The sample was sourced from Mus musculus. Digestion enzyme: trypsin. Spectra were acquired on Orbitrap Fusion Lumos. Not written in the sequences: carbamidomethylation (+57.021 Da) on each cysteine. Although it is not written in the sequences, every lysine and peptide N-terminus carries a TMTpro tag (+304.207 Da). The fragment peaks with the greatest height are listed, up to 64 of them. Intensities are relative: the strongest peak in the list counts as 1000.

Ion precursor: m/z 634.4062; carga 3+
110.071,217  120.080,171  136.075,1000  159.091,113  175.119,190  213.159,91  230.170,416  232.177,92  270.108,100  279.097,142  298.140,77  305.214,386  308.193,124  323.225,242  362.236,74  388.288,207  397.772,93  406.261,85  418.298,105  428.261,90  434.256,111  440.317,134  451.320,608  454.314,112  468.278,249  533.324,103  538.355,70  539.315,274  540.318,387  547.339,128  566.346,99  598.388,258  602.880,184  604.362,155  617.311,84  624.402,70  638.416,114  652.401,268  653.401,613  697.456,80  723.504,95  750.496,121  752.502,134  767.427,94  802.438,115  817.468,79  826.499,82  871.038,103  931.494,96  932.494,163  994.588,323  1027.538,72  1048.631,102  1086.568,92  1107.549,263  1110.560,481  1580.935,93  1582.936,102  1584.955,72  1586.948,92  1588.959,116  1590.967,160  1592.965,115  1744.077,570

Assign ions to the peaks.
y1 +K	451.320
y2 +F	598.388
y3 +V	697.456
y4 +E	826.499
y6 +PA	994.588
b1 +G	362.236
b2(2+) +K	397.772
b3(2+) +L	454.314
b5(2+) +PA	538.355
b6(2+) +E	602.880
F immonium	120.080
whole tag	305.214

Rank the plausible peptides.
  GKLPAEVFK, probability 0.99

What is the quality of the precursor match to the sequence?
Referenced to the computed m/z of 634.4062, the error is 0.0 ppm.